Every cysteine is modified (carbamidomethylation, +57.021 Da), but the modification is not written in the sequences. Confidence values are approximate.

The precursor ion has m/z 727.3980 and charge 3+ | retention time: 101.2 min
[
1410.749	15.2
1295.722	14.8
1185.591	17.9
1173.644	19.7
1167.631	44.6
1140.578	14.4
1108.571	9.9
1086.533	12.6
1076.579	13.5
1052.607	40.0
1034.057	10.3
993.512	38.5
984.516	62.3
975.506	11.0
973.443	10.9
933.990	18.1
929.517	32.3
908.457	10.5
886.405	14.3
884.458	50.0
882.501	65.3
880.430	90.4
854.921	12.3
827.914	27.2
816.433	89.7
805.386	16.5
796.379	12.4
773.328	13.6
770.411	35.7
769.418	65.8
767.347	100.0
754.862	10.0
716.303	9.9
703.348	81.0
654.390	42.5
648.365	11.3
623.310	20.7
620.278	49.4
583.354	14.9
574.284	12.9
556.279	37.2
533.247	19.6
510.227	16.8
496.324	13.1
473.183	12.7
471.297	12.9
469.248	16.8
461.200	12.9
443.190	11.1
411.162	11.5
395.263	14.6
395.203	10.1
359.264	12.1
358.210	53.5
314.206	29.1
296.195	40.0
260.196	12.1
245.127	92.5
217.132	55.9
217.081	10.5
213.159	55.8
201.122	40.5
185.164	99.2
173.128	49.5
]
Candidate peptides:
- IVTVLDEDKDGIIDASHVLK	99%
Chemical formula: C96H162N24O33
Intensity explained: 48%
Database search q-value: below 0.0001
Protein match: Mitochondrial proton/calcium exchanger protein (MEDL_37658, A0A8S3T1Q3)
Location: 658-677
Species: Mytilus edulis
Observed mass: 2179.172 Da
Order not fixed by the main ion series: D6-E7, L19-K20
Peak annotations: VT-CO internal (173.128), a2+ (185.164), VT internal (201.122), b2+ (213.159), y2+ (260.196), b3-H2O+ (296.195), b3+ (314.206), y3+ (359.264), ASHV internal (395.203), b4-H2O+ (395.263), DASH internal (411.162), LDED internal (473.183), y4+ (496.324), b10-NH3++ (556.279), y5+ (583.354), y12++ (648.365), y6+ (654.390), y7+ (769.418), y15++ (827.914), y8+ (882.501), y16++ (884.458), y17++ (933.990), y18-H2O++ (975.506), y18++ (984.516), y19++ (1034.057), y10+ (1052.607), y11+ (1167.631), b11+ (1185.591), y12+ (1295.722), y13+ (1410.749)
Looks chimeric with: SEPFIIFSGGM[Oxidation]PR (2+), giving b2+ (217.081), b4+ (461.200), y5+ (533.247), b5+ (574.284), y6+ (620.278), y7+ (767.347), y8+ (880.430), y9+ (993.512), y10+ (1140.578)

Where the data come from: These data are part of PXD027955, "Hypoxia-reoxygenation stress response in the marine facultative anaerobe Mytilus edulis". The origin of the sample is Mytilus edulis. Recorded for this sample: material: digestive gland mitochondria; extract: phosphoprotein enrichment; treatment: hypoxia-reoxygenation (10 min anoxia, 15 min reoxygenation). The sample was digested using trypsin. Tandem mass spectra were obtained on Q Exactive.